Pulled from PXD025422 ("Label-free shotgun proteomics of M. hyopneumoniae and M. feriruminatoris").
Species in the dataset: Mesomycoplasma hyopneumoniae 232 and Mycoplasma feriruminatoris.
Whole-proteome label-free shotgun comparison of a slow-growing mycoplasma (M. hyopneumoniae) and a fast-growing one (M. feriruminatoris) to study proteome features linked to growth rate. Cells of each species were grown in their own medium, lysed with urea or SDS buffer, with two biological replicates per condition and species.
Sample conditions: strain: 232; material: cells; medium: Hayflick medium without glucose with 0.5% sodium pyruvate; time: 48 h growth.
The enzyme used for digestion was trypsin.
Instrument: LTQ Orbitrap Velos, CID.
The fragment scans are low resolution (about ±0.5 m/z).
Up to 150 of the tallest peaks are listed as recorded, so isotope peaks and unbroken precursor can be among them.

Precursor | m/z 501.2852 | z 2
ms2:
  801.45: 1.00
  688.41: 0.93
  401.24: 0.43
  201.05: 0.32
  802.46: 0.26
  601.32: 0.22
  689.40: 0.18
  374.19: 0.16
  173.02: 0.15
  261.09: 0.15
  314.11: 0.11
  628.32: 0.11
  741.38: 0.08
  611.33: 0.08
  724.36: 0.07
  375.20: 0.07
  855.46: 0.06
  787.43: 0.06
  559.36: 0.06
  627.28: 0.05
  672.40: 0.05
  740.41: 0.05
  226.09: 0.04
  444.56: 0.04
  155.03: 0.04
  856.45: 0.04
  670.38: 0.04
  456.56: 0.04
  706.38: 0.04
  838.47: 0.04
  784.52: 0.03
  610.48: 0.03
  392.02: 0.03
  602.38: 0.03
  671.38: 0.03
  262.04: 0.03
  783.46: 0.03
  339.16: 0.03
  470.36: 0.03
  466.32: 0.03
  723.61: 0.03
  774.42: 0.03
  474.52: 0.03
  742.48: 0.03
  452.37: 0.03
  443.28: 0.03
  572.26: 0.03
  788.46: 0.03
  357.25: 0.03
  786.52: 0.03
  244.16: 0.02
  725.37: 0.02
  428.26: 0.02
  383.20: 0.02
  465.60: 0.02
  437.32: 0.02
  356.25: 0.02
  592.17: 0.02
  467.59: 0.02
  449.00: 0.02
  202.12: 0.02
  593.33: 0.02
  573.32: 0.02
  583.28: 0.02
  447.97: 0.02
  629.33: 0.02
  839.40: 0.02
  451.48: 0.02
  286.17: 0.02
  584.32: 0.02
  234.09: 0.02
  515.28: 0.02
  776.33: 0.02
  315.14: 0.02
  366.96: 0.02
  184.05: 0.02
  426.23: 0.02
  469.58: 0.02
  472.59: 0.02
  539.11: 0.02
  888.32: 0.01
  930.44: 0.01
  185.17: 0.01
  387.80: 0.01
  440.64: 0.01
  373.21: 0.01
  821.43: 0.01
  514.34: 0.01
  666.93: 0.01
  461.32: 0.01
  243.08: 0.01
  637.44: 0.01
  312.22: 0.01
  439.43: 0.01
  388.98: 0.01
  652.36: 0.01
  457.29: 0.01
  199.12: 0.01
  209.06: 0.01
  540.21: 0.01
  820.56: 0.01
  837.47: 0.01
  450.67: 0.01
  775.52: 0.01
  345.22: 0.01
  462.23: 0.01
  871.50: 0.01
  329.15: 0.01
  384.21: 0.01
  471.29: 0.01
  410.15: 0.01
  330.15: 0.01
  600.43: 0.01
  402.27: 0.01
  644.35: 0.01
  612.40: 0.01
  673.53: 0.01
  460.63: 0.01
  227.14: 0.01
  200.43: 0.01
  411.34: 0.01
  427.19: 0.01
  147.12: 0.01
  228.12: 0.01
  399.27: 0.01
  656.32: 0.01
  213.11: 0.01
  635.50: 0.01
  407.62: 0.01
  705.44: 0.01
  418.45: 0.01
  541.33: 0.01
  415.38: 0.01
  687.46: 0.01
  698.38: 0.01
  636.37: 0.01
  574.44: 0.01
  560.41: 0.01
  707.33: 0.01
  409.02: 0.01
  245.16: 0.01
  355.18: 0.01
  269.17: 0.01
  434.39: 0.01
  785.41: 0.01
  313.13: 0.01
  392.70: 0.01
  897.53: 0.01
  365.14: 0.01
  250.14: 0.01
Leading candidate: AEISNLLNK
Estimated confidence: secure, 99%
Competing matches: none
Elemental formula: C43H76N12O15
Bond coverage: 6 of 8
From protein: Protein p97 cilium adhesin (P97, Q601L9)
Taxon: Mesomycoplasma hyopneumoniae
Measured neutral mass: 1000.556 Da
Interpreted peaks: 173.02 is a_2 | 201.05 is b_2 | 261.09 is y_2 | 314.11 is b_3 | 356.25 is y_3-H2O | 357.25 is y_3-NH3 | 374.19 is y_3 | 383.20 is b_4-H2O | 401.24 is b_4 or y_7 2+ | 470.36 is y_4-NH3 | 471.29 is y_4-NH3 M+1 | 583.28 is y_5-H2O | 601.32 is y_5 | 602.38 is y_5 M+1 | 611.33 is b_6-NH3 | 612.40 is b_6-NH3 M+1 | 628.32 is b_6 | 629.33 is b_6 M+1 | 670.38 is y_6-H2O | 688.41 is y_6 | 689.40 is y_6 M+1 | 724.36 is b_7-NH3 | 725.37 is b_7-NH3 M+1 | 741.38 is b_7 | 742.48 is b_7 M+1 | 783.46 is y_7-H2O | 784.52 is y_7-NH3 | 785.41 is y_7-NH3 M+1 | 801.45 is y_7 | 802.46 is y_7 M+1 | 838.47 is b_8-NH3 | 839.40 is b_8-NH3 M+1 | 855.46 is b_8 | 856.45 is b_8 M+1